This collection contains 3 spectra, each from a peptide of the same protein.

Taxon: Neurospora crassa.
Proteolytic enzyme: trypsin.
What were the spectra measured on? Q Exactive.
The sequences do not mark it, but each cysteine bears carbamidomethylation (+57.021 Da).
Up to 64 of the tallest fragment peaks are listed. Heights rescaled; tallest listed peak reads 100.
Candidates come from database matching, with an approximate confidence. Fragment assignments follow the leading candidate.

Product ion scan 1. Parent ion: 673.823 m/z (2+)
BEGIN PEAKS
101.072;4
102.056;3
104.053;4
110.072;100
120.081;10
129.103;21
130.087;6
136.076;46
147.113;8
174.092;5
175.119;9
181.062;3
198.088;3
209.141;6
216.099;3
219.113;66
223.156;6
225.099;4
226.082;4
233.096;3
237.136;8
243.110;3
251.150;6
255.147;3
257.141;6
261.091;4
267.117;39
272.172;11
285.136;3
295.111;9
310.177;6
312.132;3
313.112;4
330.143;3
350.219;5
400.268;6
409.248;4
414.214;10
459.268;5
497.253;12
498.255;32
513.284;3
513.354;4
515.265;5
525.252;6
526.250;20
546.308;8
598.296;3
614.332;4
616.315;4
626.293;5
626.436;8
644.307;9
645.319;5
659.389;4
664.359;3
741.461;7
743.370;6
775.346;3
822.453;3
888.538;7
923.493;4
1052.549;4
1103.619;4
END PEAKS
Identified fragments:
102.06: imm(E)
104.05: imm(M)
110.07: imm(H)
129.10: y1-H2O
130.09: y1-NH3
136.08: imm(Y)
147.11: y1
267.12: a2
295.11: b2
310.18: y2
350.22: LHV internal
409.25: y3
414.21: YLH internal
513.28: YLHV internal
515.27: TYLH internal
546.31: y4
659.39: y5
822.45: y6
923.49: y7
1052.55: y8
Rank 1: YMETYLHVYK, probability 99%

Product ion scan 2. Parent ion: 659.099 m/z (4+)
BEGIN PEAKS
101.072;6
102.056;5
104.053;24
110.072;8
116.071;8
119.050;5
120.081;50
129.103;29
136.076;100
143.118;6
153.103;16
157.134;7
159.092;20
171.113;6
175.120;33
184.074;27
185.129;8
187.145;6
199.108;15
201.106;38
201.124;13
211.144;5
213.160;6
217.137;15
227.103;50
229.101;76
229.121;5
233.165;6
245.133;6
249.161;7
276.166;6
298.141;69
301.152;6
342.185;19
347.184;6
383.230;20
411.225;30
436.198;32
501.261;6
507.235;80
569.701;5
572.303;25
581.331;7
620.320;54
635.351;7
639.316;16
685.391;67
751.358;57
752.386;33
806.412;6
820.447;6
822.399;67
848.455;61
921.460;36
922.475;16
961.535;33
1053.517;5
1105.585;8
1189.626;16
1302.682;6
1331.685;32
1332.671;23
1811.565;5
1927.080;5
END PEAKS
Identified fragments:
102.06: imm(E)
104.05: imm(M)
136.08: imm(Y)
143.12: VA-CO internal
157.13: AI-CO internal
171.11: VA internal
175.12: y1
185.13: AI internal
199.11: PE-CO internal
201.11: PM-CO internal
201.12: TV internal
211.14: LP internal
213.16: IV internal
217.14: MI-CO internal
227.10: PE internal
229.10: PM internal
245.13: MI internal
276.17: y2
298.14: PEA internal
301.15: b3
342.19: LPM internal
411.23: IPEA internal
436.20: y3
501.26: b5
507.24: y4
572.30: b6
581.33: PEAIVA internal
620.32: y5
639.32: PMIPEA internal
685.39: b7
751.36: y6
822.40: y7
848.46: b8
921.46: y8
961.54: b9
1105.59: y10
1189.63: b11
1331.69: y12
Rank 1: KGDTVAIYLPMIPEAIVAMLACTR, probability 99%

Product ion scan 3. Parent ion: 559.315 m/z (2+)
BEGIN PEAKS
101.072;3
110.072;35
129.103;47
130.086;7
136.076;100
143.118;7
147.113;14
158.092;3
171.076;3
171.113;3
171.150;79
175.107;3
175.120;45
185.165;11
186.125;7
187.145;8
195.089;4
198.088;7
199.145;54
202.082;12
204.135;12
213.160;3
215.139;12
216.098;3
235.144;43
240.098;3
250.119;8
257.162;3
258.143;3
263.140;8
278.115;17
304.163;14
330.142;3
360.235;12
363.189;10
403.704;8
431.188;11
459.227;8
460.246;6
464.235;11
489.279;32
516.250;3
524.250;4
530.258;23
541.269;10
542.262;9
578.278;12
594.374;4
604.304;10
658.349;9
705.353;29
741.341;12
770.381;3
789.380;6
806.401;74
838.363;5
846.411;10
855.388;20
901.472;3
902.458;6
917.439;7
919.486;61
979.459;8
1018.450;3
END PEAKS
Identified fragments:
158.09: y1-NH3
171.15: a2
175.12: y1
185.17: VI-CO internal
186.13: GK internal
187.15: IT-CO internal
199.15: b2
213.16: VI internal
215.14: IT internal
360.24: y3
403.70: y7++
460.25: y8++
489.28: y4
604.30: y5
705.35: y6
789.38: y7-NH3
806.40: y7
901.47: y8-H2O
902.46: y8-NH3
919.49: y8
Rank 1: VVITTDEGKR, probability 99%

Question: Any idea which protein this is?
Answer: Acetyl-coenzyme A synthetase (acu-5, P16929).

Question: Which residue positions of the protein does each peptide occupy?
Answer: KGDTVAIYLPMIPEAIVAMLACTR (149-172), VVITTDEGKR (200-209), YMETYLHVYK (501-510).

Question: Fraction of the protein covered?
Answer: 44 of its 667 residues (7%).